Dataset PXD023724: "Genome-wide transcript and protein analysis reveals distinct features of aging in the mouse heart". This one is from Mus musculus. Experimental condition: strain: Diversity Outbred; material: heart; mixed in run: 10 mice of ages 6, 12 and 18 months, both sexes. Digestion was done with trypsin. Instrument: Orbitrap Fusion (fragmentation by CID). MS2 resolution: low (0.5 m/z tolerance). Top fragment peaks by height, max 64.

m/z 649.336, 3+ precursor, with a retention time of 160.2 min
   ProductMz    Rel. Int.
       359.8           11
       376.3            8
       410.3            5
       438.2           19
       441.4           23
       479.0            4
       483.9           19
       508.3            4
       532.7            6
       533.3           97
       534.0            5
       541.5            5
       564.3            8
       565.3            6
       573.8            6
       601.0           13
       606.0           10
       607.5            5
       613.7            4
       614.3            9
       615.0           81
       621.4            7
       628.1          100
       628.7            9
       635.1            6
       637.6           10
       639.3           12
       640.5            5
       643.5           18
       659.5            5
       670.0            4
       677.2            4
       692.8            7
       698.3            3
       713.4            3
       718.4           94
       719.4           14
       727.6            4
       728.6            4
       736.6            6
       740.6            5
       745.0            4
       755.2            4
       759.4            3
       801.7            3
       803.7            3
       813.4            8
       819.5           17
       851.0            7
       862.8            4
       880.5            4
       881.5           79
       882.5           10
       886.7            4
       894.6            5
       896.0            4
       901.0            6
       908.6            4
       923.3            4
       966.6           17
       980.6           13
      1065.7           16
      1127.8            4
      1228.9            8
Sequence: [TMT6plex]-GATSLC[Carbamidomethyl]FVYPLDFAR - firm
Chemical formula: C87[13C]4H137N20[15N]O24S
Matched intensity: 62%
Neutral mass: 1944.986 Da
Order not shown by the fragments: G1-L5, D12-F13, A14-R15
Peak identities:
508.3	y4
621.4	y5
718.4	y6
359.8	y6²⁺
881.5	y7
980.6	y8
1127.8	y9
564.3	y9²⁺
659.5	b5
819.5	b6
966.6	b7
483.9	b7²⁺
1065.7	b8
533.3	b8²⁺
615.0	b9²⁺
851.0	b13²⁺
376.3	y3-NH3
606.0	b9-H2O²⁺
441.4	y7²⁺ or b3-H2O
643.5	parent-H2O³⁺
719.4	y6 M+1
882.5	y7 M+1